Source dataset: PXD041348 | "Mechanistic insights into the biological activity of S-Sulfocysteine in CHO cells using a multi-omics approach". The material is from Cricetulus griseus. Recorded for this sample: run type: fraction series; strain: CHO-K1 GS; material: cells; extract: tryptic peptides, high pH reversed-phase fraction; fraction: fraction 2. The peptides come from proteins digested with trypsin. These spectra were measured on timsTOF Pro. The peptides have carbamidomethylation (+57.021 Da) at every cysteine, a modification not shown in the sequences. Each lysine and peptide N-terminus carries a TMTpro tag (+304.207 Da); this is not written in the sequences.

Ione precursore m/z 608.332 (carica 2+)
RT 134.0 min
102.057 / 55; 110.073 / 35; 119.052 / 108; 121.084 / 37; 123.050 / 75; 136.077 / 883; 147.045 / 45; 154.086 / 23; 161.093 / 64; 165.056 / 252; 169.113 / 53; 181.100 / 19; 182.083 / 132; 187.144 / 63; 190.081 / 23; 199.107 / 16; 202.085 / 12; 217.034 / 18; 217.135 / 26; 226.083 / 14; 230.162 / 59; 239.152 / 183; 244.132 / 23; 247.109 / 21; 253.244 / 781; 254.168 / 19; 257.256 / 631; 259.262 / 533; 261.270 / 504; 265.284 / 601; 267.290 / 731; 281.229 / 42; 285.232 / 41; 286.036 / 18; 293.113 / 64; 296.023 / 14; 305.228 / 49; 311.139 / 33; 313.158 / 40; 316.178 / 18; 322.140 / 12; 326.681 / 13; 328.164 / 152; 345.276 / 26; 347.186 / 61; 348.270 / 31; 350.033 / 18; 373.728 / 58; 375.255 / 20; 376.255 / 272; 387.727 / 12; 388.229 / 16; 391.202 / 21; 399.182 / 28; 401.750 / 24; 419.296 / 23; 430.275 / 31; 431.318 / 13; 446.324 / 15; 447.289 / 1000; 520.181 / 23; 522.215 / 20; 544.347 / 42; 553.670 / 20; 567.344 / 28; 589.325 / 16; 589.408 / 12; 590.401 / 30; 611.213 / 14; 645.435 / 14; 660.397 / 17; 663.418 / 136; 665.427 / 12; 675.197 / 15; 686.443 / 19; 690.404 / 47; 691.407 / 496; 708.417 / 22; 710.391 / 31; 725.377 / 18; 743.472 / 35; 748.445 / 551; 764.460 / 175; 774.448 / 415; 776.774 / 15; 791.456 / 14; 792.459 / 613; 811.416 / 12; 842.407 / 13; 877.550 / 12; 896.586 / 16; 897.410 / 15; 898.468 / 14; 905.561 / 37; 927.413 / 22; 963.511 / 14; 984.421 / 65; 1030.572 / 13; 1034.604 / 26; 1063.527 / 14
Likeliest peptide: AAPFTLEY - probable
Mods: only the fixed ones
Elemental formula: C52[13C]7H87N9[15N]2O16
Calculated mass: 1214.6508 Da
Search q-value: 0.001
Observed mass: 1214.649 Da
What each peak is: {"182.083": "y1", "376.255": "b1", "447.289": "b2", "544.347": "b3", "691.407": "b4", "792.459": "b5", "905.561": "b6", "1034.604": "b7", "293.113": "y2-H2O", "774.448": "b5-H2O", "419.296": "a2", "663.418": "a4", "877.550": "a6", "102.057": "E immonium", "136.077": "Y immonium"}